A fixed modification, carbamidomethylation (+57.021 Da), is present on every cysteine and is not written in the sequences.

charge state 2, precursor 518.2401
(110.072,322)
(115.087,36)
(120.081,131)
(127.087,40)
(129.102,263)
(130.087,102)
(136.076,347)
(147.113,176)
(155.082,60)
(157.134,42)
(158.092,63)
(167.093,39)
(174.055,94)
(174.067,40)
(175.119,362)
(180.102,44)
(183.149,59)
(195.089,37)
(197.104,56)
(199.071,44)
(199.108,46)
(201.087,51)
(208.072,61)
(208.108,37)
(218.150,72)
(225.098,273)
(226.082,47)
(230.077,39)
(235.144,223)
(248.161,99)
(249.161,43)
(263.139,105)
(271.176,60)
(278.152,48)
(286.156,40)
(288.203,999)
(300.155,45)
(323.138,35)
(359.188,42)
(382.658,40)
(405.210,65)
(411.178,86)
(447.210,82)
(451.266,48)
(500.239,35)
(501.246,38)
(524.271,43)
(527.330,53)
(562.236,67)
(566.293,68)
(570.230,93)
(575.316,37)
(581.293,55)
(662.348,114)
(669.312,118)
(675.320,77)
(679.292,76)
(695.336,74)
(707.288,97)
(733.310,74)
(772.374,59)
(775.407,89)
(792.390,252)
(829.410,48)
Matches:
* ENPEDIYR 0.98
PTMs: none | Calculated mass: 1034.4669 Da | Intensity explained: 20% | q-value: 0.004 | Residues whose order the peaks leave open: E1-N2, I6-Y7
Annotated peaks:
175.119	y1
136.076	imm. Y
792.390	y6
695.336	y5
566.293	y4
158.092	y1-NH3
451.266	y3
226.082	b2-H2O
323.138	b3-H2O

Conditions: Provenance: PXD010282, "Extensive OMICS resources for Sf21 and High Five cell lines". The study's record names Spodoptera frugiperda and Trichoplusia ni. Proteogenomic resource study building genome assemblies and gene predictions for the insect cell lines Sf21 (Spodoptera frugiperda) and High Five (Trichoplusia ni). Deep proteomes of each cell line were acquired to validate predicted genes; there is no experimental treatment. Enzyme: trypsin. Multiply charged fragments may be listed at their singly charged m/z, since the data were charge-deconvoluted.